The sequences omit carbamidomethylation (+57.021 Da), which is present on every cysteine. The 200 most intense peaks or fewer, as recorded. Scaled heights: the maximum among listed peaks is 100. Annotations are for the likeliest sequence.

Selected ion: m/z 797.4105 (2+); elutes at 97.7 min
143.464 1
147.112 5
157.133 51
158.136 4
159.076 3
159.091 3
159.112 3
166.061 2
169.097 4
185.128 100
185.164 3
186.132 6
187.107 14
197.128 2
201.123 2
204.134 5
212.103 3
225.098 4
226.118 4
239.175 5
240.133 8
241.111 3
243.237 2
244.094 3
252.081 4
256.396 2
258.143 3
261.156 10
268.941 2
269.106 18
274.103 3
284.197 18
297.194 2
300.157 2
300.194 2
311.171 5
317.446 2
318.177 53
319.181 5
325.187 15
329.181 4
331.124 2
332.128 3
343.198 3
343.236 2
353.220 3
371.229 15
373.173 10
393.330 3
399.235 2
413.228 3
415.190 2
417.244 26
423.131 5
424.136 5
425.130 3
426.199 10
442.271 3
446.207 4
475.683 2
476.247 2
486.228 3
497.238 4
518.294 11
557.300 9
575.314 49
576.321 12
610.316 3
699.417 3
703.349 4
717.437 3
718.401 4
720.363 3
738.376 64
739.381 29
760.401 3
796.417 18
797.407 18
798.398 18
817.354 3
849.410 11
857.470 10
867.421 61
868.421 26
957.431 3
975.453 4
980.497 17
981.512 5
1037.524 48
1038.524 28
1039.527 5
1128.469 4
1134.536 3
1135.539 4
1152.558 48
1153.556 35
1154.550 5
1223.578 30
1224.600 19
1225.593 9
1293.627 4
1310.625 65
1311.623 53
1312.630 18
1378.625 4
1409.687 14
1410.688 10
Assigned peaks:
- 147.112: y1
- 157.133: a2
- 158.136: a2 isotope
- 159.076: internal SA
- 185.128: b2
- 186.132: b2 isotope
- 187.107: y2-NH3
- 201.123: internal TV
- 204.134: y2
- 240.133: internal VSA-H2O
- 244.094: internal ADG
- 258.143: internal VSA
- 261.156: y3
- 274.103: internal SAD
- 284.197: b3
- 300.157: internal GLE
- 300.194: internal LVS
- 318.177: y4
- 319.181: y4 isotope
- 331.124: internal SADG
- 343.236: a4
- 353.220: b4-H2O
- 371.229: b4
- 373.173: internal VSAD
- 417.244: y5
- 442.271: b5
- 518.294: y6
- 557.300: b6
- 575.314: y7
- 576.321: y7 isotope
- 720.363: y8-H2O
- 738.376: y8
- 739.381: y8 isotope
- 797.407: prec^2
- 849.410: y9-H2O
- 867.421: y9
- 868.421: y9 isotope
- 980.497: y10
- 1037.524: y11
- 1038.524: y11 isotope
- 1039.527: y11 2nd isotope
- 1134.536: y12-H2O
- 1135.539: y12-NH3
- 1152.558: y12
- 1153.556: y12 isotope
- 1154.550: y12 2nd isotope
- 1223.578: y13
- 1310.625: y14
- 1311.623: y14 isotope
- 1312.630: y14 2nd isotope
- 1409.687: y15
- 1410.688: y15 isotope
Peptide matches: {"ALVSADGLEYGTVGGGK": 0.99}
Monoisotopic mass: 1592.8046 Da
Precursor mass error: +1.2 ppm
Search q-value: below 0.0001
Protein: Xanthine dehydrogenase accessory protein XdhC (B9G79_06130, A0A1Z3ND86)
Species: Bdellovibrio bacteriovorus
Order taken from the database: A1-L2

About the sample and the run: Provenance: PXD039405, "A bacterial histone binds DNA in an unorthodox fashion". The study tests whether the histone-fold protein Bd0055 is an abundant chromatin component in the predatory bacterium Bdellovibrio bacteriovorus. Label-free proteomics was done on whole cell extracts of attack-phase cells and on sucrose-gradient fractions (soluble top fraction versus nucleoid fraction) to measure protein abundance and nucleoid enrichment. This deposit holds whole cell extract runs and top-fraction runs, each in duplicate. The sample: organism: Bdellovibrio bacteriovorus; material: cells; extract: whole cell extract; method: Q Exactive, HCD, 120 min gradient. Protein digestion was performed with trypsin. Spectra were acquired by HCD fragmentation.